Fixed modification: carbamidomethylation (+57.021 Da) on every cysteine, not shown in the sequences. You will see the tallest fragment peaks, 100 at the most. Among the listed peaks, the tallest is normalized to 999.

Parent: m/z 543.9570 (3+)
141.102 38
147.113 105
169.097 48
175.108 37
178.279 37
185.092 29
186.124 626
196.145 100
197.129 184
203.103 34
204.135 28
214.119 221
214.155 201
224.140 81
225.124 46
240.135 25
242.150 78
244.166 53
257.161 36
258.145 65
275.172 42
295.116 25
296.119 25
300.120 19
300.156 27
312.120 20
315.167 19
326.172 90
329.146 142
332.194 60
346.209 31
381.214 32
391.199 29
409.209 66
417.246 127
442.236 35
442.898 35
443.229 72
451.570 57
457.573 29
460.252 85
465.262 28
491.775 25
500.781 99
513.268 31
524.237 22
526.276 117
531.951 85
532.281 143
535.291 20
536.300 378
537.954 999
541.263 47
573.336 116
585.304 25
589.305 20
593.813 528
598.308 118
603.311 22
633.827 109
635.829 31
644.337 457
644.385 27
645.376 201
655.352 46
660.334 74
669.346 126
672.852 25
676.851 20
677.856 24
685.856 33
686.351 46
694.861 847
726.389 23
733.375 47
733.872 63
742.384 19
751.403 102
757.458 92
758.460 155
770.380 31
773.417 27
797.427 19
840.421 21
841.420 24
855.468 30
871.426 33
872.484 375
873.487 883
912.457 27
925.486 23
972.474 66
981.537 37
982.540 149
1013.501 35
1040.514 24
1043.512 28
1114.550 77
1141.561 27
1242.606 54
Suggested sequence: QLTTDAARIGADAAQK
Match probability: 99%
Also possible: none
PTMs: none
Error: +0.6 ppm
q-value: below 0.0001
Annotated peaks:
* 147.113 = y1
* 175.108 = internal-TT-CO
* 185.092 = internal-TT-H2O
* 203.103 = internal-TT
* 214.155 = a2
* 224.140 = b2-H2O
* 225.124 = b2-NH3
* 242.150 = b2
* 257.161 = y2-H2O
* 258.145 = y2-NH3
* 275.172 = y2
* 326.172 = b3-NH3
* 346.209 = y3
* 417.246 = y4
* 465.262 = y9²⁺
* 491.775 = y10-H2O²⁺
* 500.781 = y10²⁺
* 536.300 = y11²⁺
* 537.954 = precursor-H2O³⁺
* 541.263 = b5-H2O
* 585.304 = y6-H2O
* 593.813 = y12²⁺
* 598.308 = b12-H2O²⁺
* 603.311 = y6
* 633.827 = b13-H2O²⁺
* 635.829 = y13-NH3²⁺
* 644.337 = y13²⁺
* 660.334 = y7
* 669.346 = b14-H2O²⁺
* 685.856 = y14-H2O²⁺
* 686.351 = y14-NH3²⁺
* 694.861 = y14²⁺
* 733.375 = b15-H2O²⁺
* 733.872 = b15-NH3²⁺
* 742.384 = b15²⁺
* 751.403 = y15²⁺
* 773.417 = y8
* 840.421 = b8-NH3
* 982.540 = y10-H2O
Likely co-fragmented peptide: NVDLAIQQGK (2+, m/z 543.30): y2 204.135, b2 214.119, b3 329.146, y3 332.194, y4 460.252, b5 513.268, y5 573.336, y7 757.458, y8 872.484

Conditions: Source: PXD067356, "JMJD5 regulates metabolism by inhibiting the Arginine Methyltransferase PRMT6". Species in the dataset: Homo sapiens and Mus musculus. Sample conditions: genotype: JMJD5 catalytically dead mutant. Digestion enzyme: trypsin. Instrument: Orbitrap Fusion Lumos, HCD.